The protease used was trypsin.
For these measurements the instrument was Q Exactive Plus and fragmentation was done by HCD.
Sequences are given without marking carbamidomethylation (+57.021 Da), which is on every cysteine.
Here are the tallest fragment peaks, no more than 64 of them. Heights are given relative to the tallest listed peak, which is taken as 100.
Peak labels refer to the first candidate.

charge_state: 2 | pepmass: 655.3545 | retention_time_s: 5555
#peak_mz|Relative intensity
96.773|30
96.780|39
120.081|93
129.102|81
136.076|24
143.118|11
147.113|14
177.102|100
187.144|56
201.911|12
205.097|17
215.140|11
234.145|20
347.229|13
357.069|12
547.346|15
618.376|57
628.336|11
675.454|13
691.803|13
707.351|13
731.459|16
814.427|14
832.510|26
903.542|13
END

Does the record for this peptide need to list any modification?
Negative.

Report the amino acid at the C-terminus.
Lysine, written K.

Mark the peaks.
120.081 imm F | 129.102 y1-H2O | 147.113 y1 | 177.102 a2 | 187.144 internal-TI-CO | 205.097 b2 | 215.140 internal-TI | 234.145 y2 | 347.229 y3 | 547.346 y5 | 618.376 y6 | 731.459 y7 | 832.510 y8 | 903.542 y9

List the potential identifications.
  GFSDATIASLISK: 0.99

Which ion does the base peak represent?
The peak at m/z 177.102 belongs to a2, i.e. the first 2 residues (GF), charge 1+, minus CO.